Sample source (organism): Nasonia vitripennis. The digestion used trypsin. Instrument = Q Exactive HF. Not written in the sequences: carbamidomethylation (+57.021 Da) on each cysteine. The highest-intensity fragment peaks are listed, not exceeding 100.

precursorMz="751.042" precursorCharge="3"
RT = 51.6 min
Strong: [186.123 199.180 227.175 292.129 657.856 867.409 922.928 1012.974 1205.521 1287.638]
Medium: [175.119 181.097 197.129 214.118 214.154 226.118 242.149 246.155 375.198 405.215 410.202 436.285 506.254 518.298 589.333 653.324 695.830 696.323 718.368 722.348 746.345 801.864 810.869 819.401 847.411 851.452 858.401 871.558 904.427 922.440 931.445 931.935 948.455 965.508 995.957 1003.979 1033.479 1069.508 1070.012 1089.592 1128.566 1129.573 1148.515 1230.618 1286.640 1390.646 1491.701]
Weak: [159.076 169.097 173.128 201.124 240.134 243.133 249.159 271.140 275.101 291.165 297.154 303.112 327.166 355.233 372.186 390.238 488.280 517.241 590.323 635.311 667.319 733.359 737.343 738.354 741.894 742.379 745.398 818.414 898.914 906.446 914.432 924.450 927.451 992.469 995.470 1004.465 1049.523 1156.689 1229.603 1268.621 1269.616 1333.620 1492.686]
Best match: ILYQLETGKGDEGEETIEAR, 99%
Mods: none
Molecular formula: C96H155N25O37
Theoretical neutral mass: 2250.1016 Da
Share of listed intensity explained: 59%
Backbone bonds with an ion: 19 of 19
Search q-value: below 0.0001
Protein match: U5 small nuclear ribonucleoprotein 200 kDa helicase (100115700, A0A7M7G4R7)
Residues: 354-373
Measured neutral mass: 2250.104 Da
Peaks accounted for: 159.08 = int TG | 175.12 = y1 | 186.12 = int GK | 199.18 = a2 | 214.15 = int QL-CO | 227.18 = b2 | 242.15 = int QL | 243.13 = int LE | 246.16 = y2 | 292.13 = int YQ | 375.20 = y3 | 390.24 = b3 | 405.22 = int LYQ | 488.28 = y4 | 517.24 = y9++ | 518.30 = b4 | 589.33 = y5 | 667.32 = y12++ | 695.83 = y13++ | 718.37 = y6 | 737.34 = y14-H2O++ | 746.35 = y14++ | 801.86 = y15-H2O++ | 810.87 = y15++ | 847.41 = y7 | 858.40 = y16-H2O++ | 867.41 = y16++ | 904.43 = y8 | 922.44 = y17-H2O++ | 922.93 = y17-NH3++ | 931.45 = y17++ | 1003.98 = y18-H2O++ | 1004.47 = y18-NH3++ | 1012.97 = y18++ | 1033.48 = y9 | 1069.51 = y19++ | 1070.01 = y19++ isotope | 1148.52 = y10 | 1205.52 = y11 | 1333.62 = y12 | 1390.65 = y13 | 1491.70 = y14